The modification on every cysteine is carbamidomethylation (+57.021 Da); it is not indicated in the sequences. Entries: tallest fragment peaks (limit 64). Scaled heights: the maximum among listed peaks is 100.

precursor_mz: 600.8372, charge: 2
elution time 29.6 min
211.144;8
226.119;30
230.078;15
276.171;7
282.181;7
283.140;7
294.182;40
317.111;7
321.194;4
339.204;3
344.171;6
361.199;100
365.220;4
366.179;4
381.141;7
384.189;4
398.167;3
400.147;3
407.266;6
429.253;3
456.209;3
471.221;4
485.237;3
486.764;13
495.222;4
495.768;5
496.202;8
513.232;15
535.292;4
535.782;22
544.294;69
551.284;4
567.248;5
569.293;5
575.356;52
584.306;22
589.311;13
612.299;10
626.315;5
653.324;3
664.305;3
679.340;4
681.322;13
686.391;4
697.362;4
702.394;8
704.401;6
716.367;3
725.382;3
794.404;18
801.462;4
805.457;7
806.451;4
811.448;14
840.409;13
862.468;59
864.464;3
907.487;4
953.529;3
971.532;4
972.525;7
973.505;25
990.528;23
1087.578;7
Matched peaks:
294.182	y2
407.266	y3
575.356	y5
704.401	y6
862.468	y8
990.528	y9
495.768	y9²⁺
1087.578	y10
544.294	y10²⁺
211.144	b2
339.204	b3
626.315	b6
794.404	b8
907.487	b9
276.171	y2-H2O
686.391	y6-H2O
972.525	y9-H2O
973.505	y9-NH3
486.764	y9-H2O²⁺
535.292	y10-H2O²⁺
535.782	y10-NH3²⁺
321.194	b3-H2O
226.119	int(PQ)
282.181	int(PAI)
283.140	int(PQG)
384.189	int(PQGT)
429.253	int(PAIF)
513.232	int(PQGTE)
Candidates:
* IPQGTEPAIFK [almost certain]
Mods: none
Molecular formula: C56H89N13O16
Calculated mass: 1199.6550 Da
Bond coverage: 7 of 10
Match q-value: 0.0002
From protein: Gelsolin-like (LOC116413049, A0ABM3M9H5)
Neutral mass: 1199.660 Da
Order not fixed by the main ion series: G4-T5, P7-A8, F10-K11

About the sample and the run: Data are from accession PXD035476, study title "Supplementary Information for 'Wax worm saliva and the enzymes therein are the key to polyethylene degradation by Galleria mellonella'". Source species: Galleria mellonella. Recorded for this sample: material: saliva; time: larva; medium: beeswax. Proteins were proteolysed with trypsin. The instrument in this experiment was Q Exactive HF.